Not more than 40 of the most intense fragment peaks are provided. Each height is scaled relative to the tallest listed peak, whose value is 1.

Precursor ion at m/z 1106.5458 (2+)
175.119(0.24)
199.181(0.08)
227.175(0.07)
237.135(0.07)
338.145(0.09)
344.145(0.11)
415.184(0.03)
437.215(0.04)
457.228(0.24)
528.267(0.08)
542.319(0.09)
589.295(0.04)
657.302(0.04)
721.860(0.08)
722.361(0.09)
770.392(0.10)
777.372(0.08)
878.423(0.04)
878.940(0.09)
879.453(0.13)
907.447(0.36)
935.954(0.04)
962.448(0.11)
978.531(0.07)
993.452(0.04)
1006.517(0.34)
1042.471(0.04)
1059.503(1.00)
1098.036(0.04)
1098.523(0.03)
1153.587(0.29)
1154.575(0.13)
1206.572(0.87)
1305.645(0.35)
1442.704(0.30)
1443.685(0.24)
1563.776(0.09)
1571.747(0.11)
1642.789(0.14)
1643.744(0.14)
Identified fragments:
175.119  y1
589.295  y5
777.372  y7
962.448  y9
1059.503  y10
1206.572  y11
1305.645  y12
1442.704  y13
721.860  y13²⁺
1571.747  y14
1642.789  y15
878.423  y16²⁺
935.954  y17²⁺
993.452  y18²⁺
227.175  b2
457.228  b4
770.392  b7
907.447  b8
1006.517  b9
1153.587  b10
1042.471  y10-NH3
199.181  a2
879.453  a8
1098.036  prec-NH3²⁺
237.135  internal-HV
338.145  internal-AEH
344.145  internal-LDD
415.184  internal-DDIA
437.215  internal-AEHV
722.361  y13²⁺+i
Peptide matches:
* ILDDIAEHVFPGQSTGEIDR, 0.99
PTMs: none
Error: -1.7 ppm
Intensity explained: 85%
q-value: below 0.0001
Protein match: Methionine aminopeptidase (map, Q5LM02)
Location: 34-53
Observed mass: 2211.077 Da

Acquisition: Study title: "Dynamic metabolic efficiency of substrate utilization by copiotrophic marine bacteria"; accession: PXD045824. The study's record names Alteromonas macleodii and Ruegeria pomeroyi DSS-3. Proteins were cut into peptides with trypsin. Instrument = Orbitrap Fusion.